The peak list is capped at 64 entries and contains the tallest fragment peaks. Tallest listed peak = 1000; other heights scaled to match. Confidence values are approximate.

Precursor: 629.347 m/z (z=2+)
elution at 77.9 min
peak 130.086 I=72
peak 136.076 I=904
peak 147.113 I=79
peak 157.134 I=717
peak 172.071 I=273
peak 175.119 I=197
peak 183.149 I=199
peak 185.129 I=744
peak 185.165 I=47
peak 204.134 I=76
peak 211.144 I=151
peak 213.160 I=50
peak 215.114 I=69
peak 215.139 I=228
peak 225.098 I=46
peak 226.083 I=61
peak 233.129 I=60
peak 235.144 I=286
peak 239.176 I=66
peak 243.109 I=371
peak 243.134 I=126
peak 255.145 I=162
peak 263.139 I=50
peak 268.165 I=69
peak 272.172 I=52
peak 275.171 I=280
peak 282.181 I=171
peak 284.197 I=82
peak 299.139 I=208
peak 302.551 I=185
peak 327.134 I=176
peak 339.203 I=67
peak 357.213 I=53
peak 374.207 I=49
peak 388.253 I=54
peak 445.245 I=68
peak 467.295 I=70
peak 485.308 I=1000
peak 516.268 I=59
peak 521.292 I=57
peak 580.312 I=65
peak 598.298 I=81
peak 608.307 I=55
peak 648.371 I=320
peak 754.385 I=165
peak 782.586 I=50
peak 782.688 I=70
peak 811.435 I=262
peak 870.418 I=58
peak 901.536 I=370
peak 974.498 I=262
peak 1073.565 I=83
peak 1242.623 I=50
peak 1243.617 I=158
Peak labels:
y1-NH3	130.09
immonium Y	136.08
y1	147.11
a2	157.13
internal PL-CO	183.15
b2	185.13
internal LV-CO	185.17
y2	204.13
internal PL	211.14
internal LV	213.16
internal VY-CO	235.14
internal VY	263.14
y3	275.17
internal PLA	282.18
b3	284.20
internal YY-CO	299.14
internal YY	327.13
internal PLAG	339.20
internal YPL	374.21
y4	388.25
internal YPLA	445.25
y5	485.31
y6	648.37
y7	811.44
y8	974.50
y9	1073.57
Sequences that fit:
1. ALVYYYPLAGK | 0.99
PTMs: none
Formula: C63H92N12O15
Calculated monoisotopic mass: 1256.6805 Da
Intensity explained: 66%
Backbone bonds with an ion: 9 of 10
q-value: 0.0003
Protein's organism: Cajanus cajan

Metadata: Sample from Cajanus cajan. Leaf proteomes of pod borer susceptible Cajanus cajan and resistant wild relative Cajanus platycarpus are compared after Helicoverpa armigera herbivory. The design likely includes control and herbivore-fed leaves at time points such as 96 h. Sample conditions: material: leaf. Proteins were digested with trypsin. The peptides were measured on Q Exactive HF.